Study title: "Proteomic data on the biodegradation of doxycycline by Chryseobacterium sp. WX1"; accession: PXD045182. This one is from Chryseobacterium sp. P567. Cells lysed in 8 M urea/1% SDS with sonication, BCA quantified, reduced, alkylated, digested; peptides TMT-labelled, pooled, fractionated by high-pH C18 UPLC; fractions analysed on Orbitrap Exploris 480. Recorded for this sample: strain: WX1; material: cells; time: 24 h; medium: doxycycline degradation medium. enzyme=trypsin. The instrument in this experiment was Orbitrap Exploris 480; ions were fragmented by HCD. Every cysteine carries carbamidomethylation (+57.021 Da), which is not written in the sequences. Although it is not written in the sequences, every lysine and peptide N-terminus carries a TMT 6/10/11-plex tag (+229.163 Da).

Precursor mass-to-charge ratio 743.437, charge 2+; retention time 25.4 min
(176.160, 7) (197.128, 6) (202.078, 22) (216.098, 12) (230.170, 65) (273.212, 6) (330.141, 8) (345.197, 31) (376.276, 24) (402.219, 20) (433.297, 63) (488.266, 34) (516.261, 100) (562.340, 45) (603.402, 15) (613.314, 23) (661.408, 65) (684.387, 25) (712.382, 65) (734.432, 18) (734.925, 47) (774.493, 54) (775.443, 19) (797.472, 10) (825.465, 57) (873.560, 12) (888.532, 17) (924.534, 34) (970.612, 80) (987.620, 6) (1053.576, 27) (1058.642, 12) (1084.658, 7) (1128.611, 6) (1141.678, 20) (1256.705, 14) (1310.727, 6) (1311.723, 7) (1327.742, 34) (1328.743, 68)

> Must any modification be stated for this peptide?
No, none.

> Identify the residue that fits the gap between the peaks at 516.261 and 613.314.
The two peaks differ by 97.053; this matches proline (P), residue mass 97.053.

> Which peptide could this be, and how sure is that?
DGNPVIVEGK
Match probability: 0.99

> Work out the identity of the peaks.
197.128 internal PV
230.170 cleaved tag
345.197 b1
376.276 y1
402.219 b2
433.297 y2
488.266 a3
516.261 b3
562.340 y3
613.314 b4
661.408 y4
684.387 a5
712.382 b5
734.432 p-H2O(2+)
734.925 p-NH3(2+)
774.493 y5
797.472 a6
825.465 b6
873.560 y6
924.534 b7
970.612 y7
1053.576 b8
1084.658 y8
1141.678 y9

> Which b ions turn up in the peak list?
b1, b2, b3, b4, b5, b6, b7 and b8.